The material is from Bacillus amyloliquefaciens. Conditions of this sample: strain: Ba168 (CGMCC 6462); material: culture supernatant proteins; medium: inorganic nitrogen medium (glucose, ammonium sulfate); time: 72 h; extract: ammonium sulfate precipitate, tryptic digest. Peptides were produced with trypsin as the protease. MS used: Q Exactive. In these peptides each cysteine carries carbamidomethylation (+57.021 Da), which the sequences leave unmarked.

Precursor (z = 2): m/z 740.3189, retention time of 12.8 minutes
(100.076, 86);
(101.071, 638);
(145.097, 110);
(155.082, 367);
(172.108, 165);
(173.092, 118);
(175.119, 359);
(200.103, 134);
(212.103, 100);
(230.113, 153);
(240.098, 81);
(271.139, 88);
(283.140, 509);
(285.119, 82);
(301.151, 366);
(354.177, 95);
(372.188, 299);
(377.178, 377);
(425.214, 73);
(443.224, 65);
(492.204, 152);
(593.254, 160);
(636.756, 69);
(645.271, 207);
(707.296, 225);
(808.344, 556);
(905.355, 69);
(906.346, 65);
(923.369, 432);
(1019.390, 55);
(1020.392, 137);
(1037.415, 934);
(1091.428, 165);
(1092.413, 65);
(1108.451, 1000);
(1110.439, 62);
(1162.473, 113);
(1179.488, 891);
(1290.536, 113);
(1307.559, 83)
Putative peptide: ATQAANDTNTDSDR 0.99
Chemical formula: C55H90N20O28
Monoisotopic mass: 1478.6233 Da
Bond coverage: 11 of 13
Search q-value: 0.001
Neutral mass: 1478.623 Da
Stretches of unproven order: A1-T2, S12-D13
Fragment annotation:
101.071 → Imm-Q
145.097 → a2
155.082 → b2-H2O
172.108 → internal QA-CO
173.092 → b2
175.119 → y1
200.103 → internal QA
212.103 → internal TQ-H2O
230.113 → internal TQ
271.139 → internal QAA
283.140 → b3-H2O
301.151 → b3
354.177 → b4-H2O
372.188 → b4
377.178 → y3
425.214 → b5-H2O
443.224 → b5
492.204 → y4
593.254 → y5
645.271 → y12-H2O(2+)
707.296 → y6
808.344 → y7
905.355 → y8-H2O
906.346 → y8-NH3
923.369 → y8
1020.392 → y9-NH3
1037.415 → y9
1091.428 → y10-NH3
1108.451 → y10
1179.488 → y11
1307.559 → y12